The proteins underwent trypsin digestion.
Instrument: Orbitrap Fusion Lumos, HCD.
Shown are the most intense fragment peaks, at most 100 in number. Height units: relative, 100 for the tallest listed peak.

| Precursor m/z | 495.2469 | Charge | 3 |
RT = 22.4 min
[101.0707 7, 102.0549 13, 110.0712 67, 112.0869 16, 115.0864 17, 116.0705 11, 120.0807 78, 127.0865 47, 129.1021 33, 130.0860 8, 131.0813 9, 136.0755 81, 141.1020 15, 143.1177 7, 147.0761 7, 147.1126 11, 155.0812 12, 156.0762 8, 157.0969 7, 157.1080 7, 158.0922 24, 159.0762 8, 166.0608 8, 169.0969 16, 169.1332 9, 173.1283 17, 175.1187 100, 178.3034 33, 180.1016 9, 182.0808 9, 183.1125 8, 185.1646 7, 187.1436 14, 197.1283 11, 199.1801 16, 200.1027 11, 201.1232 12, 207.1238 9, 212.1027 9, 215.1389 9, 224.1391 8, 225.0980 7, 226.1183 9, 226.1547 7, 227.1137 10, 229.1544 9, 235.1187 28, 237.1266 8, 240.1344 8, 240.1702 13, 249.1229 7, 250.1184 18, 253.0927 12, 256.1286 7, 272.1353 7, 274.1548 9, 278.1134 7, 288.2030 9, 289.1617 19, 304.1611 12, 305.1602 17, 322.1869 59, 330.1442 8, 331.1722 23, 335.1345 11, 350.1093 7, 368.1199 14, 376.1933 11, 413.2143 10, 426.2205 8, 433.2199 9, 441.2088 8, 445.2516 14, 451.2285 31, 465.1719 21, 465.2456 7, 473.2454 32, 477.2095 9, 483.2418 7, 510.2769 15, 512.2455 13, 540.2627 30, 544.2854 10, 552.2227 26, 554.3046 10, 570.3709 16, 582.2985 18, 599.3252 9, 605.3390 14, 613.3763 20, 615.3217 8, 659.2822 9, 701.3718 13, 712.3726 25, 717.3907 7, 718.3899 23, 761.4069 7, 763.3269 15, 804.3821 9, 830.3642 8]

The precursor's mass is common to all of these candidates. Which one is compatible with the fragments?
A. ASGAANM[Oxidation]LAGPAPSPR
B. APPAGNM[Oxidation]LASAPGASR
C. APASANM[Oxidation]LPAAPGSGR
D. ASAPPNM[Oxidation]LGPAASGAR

Option C: APASANM[Oxidation]LPAAPGSGR.

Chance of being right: 0.98
Matched peaks: {"112.09": "Imm-R-17", "141.10": "a2", "157.11": "y1-18", "158.09": "y1-17", "169.10": "b2", "175.12": "y1", "237.13": "y5^2+", "240.13": "b3", "376.19": "y4", "473.25": "y5", "512.25": "b6", "544.29": "y6", "615.32": "y7", "659.28": "b7", "712.37": "y8"}